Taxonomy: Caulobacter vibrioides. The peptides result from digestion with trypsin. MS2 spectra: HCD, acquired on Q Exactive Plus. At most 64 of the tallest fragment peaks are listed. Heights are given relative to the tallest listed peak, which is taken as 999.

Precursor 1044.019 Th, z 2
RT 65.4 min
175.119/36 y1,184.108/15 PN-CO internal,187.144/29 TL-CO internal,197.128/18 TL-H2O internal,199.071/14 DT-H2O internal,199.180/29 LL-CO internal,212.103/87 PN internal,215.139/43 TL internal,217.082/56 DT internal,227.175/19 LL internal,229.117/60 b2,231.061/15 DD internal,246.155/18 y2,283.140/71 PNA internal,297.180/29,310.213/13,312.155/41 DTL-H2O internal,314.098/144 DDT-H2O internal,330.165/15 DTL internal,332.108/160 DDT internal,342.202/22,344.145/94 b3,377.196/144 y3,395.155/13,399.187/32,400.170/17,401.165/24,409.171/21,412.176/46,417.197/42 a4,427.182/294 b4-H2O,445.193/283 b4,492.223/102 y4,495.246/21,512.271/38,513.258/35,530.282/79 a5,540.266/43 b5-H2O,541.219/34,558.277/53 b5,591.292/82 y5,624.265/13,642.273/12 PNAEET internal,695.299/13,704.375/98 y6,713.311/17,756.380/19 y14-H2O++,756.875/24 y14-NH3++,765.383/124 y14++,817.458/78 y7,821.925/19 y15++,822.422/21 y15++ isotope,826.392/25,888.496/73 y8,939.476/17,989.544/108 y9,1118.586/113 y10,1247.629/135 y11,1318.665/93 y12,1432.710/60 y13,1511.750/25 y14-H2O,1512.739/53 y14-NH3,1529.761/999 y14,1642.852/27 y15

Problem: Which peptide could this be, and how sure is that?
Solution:
1. IDDTLPNAEETALLVDMAR	99%

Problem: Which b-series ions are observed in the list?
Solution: b2, b3, b4 and b5.

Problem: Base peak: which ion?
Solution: m/z 1529.761 represents y14, namely the last 14 residues (PNAEETALLVDMAR), charge 1+.

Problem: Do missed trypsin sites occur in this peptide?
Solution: Missed cleavages: none.

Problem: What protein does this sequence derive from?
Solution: Soluble lytic murein transglycosylase SdpA (sdpA, A0A0H3C7P1), residues 468 to 486.